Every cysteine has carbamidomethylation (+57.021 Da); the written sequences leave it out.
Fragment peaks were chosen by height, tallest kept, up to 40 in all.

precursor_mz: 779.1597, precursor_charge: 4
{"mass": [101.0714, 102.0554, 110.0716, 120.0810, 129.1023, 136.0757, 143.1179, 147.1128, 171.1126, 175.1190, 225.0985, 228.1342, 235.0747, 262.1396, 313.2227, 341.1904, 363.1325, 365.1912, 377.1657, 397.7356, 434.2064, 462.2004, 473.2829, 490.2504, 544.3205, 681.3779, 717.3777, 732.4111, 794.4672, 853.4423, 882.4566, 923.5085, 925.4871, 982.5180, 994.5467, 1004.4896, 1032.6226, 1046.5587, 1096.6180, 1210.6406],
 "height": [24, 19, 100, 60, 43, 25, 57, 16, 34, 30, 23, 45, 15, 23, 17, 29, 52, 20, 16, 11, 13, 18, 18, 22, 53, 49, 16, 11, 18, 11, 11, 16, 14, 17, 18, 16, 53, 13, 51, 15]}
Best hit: VAGIESHSELQISRQQNELAELHANLAR
Probability: 90%
Alternative assignments: nothing close
Mods: none; Explained intensity: 53%; Source protein: Nuclear mitotic apparatus protein 1 (NUMA1, Q14980); Protein's organism: Homo sapiens
Labelled peaks:
immonium Q 101.07
immonium E 102.06
immonium H 110.07
a2 143.12
b2 171.11
y1 175.12
internal SH 225.10
b3 228.13
y6^2 341.19
y7^2 397.74
y4 473.28
y5 544.32
y6 681.38
y7 794.47
b16^2 882.46
y8 923.51
y16^2 925.49
y9 994.55
y21^2 1210.64

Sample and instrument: Species: Homo sapiens. Sample conditions: material: peripheral blood mononuclear cells; treatment: untreated control; extract: nuclear proteins; method: Q Exactive LC-MS/MS. Protein digestion was performed with trypsin. Peptides were fragmented with HCD.